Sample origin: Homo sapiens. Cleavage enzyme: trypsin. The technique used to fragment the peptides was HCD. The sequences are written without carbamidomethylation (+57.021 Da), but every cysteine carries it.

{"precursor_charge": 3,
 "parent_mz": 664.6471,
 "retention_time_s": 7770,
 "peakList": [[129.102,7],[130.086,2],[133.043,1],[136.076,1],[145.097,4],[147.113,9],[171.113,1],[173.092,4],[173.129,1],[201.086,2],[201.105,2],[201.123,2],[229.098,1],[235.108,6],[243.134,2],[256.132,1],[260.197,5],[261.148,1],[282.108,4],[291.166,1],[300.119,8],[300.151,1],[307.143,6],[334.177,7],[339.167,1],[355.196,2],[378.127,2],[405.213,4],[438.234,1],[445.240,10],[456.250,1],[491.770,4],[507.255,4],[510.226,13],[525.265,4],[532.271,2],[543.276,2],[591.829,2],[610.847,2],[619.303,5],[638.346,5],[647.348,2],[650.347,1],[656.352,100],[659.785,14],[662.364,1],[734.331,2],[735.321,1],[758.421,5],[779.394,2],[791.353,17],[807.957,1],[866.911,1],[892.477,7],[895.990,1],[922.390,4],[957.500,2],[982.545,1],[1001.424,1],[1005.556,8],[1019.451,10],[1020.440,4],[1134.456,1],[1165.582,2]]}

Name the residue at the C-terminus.
It is lysine (K).

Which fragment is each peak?
y1-H2O 129.102
y1-NH3 130.086
a2 145.097
y1 147.113
b2 173.092
int. SL-CO 173.129
int. PM-CO 201.105
int. SL 201.123
int. PM 229.098
b3-H2O 256.132
int. PSD-H2O 282.108
y3 291.166
int. PSD 300.119
y5 445.240
b5-H2O 456.250
y11++ 510.226
y6 532.271
b6-H2O 543.276
y7 619.303
y14++ 659.785
y8 734.331
y9 791.353
y10 922.390
y11 1019.451

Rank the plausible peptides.
TATSLSLPSDPMGDSSPGSGK
Reliability: 99%